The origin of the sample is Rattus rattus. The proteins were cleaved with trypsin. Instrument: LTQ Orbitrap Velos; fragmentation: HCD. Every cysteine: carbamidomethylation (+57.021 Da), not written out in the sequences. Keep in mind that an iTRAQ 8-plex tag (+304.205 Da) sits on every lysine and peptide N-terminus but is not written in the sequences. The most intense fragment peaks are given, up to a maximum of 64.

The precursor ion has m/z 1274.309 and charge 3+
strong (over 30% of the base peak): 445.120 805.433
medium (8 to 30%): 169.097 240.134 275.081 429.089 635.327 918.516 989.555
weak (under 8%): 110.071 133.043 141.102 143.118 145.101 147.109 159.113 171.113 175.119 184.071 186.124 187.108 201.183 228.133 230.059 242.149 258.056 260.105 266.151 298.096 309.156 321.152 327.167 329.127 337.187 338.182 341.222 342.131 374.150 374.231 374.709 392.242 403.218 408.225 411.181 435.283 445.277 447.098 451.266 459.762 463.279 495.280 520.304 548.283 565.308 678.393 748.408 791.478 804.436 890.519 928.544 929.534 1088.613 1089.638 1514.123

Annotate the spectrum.
110.071 is imm H | 133.043 is imm C(cam) | 175.119 is y1 | 240.134 is PAA internal | 242.149 is GIA internal | 321.152 is y2-NH3 | 327.167 is PAAS internal | 338.182 is y2 | 341.222 is ILN internal | 374.150 is VCN internal | 392.242 is b1 | 411.181 is LCH internal | 435.283 is a2 | 445.277 is b2-H2O | 451.266 is y3 | 463.279 is b2 | 520.304 is b3 | 548.283 is y4-NH3 | 565.308 is y4 | 635.327 is b4 | 678.393 is y5 | 748.408 is b5 | 791.478 is y6 | 805.433 is b6 | 890.519 is a7 | 918.516 is b7 | 928.544 is y7 | 929.534 is y7 isotope | 989.555 is b8 | 1088.613 is b9

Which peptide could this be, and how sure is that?
SAGDLGIAVCNVPAASVEETADSTLCHILNLYR
Confidence in the match: 99%

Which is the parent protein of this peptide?
C-terminal-binding protein 1 (Ctbp1, Q9Z2F5, Rattus norvegicus), residues 98 to 130.

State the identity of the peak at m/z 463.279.
Peak at m/z 463.279, assigned b2: the first 2 residues (SA), charge 1+.

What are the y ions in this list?
y1, y2, y3, y4, y5, y6 and y7.